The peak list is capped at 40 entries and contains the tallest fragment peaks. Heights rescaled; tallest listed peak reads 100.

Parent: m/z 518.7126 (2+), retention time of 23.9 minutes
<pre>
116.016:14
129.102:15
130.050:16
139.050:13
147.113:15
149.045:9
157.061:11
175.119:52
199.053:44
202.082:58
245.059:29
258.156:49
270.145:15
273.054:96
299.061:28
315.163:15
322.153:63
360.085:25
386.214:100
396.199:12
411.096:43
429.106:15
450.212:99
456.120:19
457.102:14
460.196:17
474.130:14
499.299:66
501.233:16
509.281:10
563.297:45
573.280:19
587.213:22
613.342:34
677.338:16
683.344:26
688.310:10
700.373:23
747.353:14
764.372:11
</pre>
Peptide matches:
1. C(pyrocam)ESNLQM(ox)R (0.75)
Measured neutral mass: 1035.411 Da
Peak assignments:
<pre>
116.016:14 a1+
129.102:15 ?
130.050:16 ?
139.050:13 ?
147.113:15 ?
149.045:9 ?
157.061:11 ?
175.119:52 y1+
199.053:44 ?
202.082:58 int(SN)
245.059:29 a2+
258.156:49 y2-CH4SO+
270.145:15 ?
273.054:96 b2+
299.061:28 ?
315.163:15 ?
322.153:63 y2+
360.085:25 b3+
386.214:100 y3-CH4SO+
396.199:12 ?
411.096:43 ?
429.106:15 ?
450.212:99 y3+
456.120:19 b4-H2O+
457.102:14 b4-NH3+
460.196:17 ?
474.130:14 b4+
499.299:66 y4-CH4SO+
501.233:16 ?
509.281:10 ?
563.297:45 y4+
573.280:19 ?
587.213:22 b5+
613.342:34 y5-CH4SO+
677.338:16 y5+
683.344:26 ?
688.310:10 ?
700.373:23 y6-CH4SO+
747.353:14 ?
764.372:11 y6+
</pre>

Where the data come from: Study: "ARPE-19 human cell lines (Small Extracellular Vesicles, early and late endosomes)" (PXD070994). Source organism: Homo sapiens. The sample: strain: ARPE-19; material: small extracellular vesicles. Proteins were proteolysed with trypsin. Data acquired on Q Exactive HF.